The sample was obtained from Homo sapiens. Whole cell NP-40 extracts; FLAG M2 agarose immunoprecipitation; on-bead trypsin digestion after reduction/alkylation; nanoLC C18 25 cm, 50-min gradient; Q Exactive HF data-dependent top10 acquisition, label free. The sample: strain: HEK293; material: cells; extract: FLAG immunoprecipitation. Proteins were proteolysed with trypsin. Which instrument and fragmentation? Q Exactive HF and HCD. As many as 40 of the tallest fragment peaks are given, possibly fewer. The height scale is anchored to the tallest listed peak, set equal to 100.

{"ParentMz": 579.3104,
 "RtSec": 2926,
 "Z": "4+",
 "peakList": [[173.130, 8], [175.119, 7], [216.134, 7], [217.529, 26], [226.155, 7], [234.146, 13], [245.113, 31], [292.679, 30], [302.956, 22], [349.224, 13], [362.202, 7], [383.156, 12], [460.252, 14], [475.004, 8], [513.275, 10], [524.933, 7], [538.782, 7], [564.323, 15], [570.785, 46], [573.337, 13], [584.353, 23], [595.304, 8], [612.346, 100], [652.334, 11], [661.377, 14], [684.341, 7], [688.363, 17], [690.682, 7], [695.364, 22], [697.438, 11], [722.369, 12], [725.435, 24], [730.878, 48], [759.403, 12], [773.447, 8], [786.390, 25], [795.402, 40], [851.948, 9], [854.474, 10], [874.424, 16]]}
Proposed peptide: AIRDGVIEASINHEKGYVQSK
Probability correct: 0.90
Elemental formula: C100H164N30O33 | Theoretical neutral mass: 2313.2077 Da | Error: +2.1 ppm | Intensity explained: 51% | Cleavages seen: 8 of 20 | Protein match: 26S proteasome non-ATPase regulatory subunit 3 (PSMD3, O43242) | Residues: 441-461 | Observed mass: 2313.212 Da | Order taken from the database: A1-G5, S10-I11, N12-V18, S20-K21
Labelled peaks: 234.146 [y2], 362.202 [y3], 595.304 [y10++], 695.364 [y12++], 730.878 [y13++], 795.402 [y14++], 851.948 [y15++], 513.275 [b5], 612.346 [b6], 725.435 [b7], 854.474 [b8], 216.134 [y2-H2O], 722.369 [y13-NH3++], 786.390 [y14-H2O++], 584.353 [a6], 697.438 [a7]